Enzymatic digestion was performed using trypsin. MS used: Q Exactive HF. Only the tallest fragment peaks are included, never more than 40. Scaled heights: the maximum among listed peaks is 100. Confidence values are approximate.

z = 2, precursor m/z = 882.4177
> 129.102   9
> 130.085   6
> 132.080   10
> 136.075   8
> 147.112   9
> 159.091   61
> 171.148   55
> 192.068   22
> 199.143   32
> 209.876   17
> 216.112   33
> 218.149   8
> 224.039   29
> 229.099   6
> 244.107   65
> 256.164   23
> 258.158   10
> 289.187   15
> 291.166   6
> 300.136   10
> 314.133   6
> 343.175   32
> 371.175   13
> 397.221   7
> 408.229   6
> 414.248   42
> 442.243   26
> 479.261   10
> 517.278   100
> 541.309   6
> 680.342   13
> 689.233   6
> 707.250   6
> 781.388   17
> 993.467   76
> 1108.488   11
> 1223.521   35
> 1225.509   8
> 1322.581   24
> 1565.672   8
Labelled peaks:
y_1: 147.112
y_2: 218.149
y_3: 289.187
y_5: 517.278
y_6: 680.342
y_7: 781.388
y_9: 993.467
y_10: 1108.488
y_11: 1223.521
y_12: 1322.581
y_14: 1565.672
b_2: 199.143
b_3: 256.164
b_4: 442.243
b_5: 541.309
y_1-H2O: 129.102
y_1-NH3: 130.085
a_2: 171.148
a_4: 414.248
internal GW-CO: 216.112
internal PM: 229.099
internal GW: 244.107
internal PMA: 300.136
internal PDT: 314.133
internal VGW: 343.175
internal PMAA: 371.175
Imm-Y: 136.075
Imm-W: 159.091
Top hit: VVGWVDDPDTYPMAAK - 0.99
Modifications: none
Share of listed intensity explained: 85%
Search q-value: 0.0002
Neutral mass: 1762.821 Da